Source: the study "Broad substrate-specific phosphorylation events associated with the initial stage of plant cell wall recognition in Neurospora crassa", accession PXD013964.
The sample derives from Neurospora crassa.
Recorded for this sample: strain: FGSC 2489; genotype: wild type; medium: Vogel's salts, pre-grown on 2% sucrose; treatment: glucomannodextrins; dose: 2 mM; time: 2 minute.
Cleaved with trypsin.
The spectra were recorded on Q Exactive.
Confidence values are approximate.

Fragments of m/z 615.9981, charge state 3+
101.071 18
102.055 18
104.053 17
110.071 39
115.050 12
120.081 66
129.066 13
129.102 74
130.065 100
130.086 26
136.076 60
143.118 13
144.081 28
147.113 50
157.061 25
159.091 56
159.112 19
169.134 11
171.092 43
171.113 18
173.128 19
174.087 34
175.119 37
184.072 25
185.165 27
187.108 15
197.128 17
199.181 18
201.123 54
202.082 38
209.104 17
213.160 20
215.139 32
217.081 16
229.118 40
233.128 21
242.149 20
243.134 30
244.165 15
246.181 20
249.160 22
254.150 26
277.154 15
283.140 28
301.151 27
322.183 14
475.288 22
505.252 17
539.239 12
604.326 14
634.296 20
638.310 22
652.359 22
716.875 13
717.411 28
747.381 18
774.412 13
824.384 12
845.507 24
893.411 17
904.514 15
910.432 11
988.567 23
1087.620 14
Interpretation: NSVLESEVE(me)KLETQVK [90%]
Chemical formula: C79H136N20O30; Monoisotopic mass: 1844.9731 Da; Error: -0.4 ppm; Stretches of unproven order: N1-S2, S6-E7, T13-Q14
Peak assignments: 129.102 [y1-18]; 147.113 [y1]; 202.082 [b2]; 174.087 [a2]; 283.140 [b3-18]; 717.411 [y6]; 301.151 [b3]; 130.086 [y1-17]; 184.072 [b2-18]; 845.507 [y7]; 988.567 [y8]; 475.288 [y4]; 652.359 [y11^2]; 246.181 [y2]; 101.071 [imm. Q]; 102.055 [imm. E]; 604.326 [y5]; 1087.620 [y9]; 716.875 [y12^2]